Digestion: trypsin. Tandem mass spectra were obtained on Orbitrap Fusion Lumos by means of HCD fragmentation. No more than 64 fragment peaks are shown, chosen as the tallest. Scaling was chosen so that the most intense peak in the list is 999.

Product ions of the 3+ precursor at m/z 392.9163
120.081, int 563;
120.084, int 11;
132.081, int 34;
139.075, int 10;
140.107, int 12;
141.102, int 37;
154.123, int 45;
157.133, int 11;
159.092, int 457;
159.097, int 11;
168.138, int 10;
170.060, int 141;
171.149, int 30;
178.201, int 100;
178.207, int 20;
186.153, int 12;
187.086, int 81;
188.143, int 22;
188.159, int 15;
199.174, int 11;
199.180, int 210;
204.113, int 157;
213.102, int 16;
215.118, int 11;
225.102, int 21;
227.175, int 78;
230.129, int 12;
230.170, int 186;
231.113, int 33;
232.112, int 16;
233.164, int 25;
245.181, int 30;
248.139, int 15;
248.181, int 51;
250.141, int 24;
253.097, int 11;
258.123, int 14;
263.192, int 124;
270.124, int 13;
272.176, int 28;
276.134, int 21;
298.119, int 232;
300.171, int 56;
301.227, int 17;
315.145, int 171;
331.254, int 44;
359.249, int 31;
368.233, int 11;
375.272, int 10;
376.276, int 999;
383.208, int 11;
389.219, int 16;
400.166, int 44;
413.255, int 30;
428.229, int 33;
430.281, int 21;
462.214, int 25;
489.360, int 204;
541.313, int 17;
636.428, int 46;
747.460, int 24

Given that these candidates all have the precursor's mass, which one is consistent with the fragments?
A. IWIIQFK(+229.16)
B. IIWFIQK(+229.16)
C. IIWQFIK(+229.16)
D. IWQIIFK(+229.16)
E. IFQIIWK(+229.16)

C fits best.

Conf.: fairly high
Explained peaks: 120.081 = immonium F, 159.092 = immonium W, 199.180 = a2+, 227.175 = b2+, 230.170 = cleaved tag, 245.181 = y2++, 248.139 = internal QF-CO, 272.176 = internal IW-CO, 276.134 = internal QF, 300.171 = internal IW, 315.145 = internal WQ, 359.249 = y1-NH3+, 376.276 = y1+, 389.219 = internal QFI, 413.255 = b3+, 428.229 = internal IWQ, 462.214 = internal WQF, 489.360 = y2+, 541.313 = b4+, 636.428 = y3+, 747.460 = y4-NH3+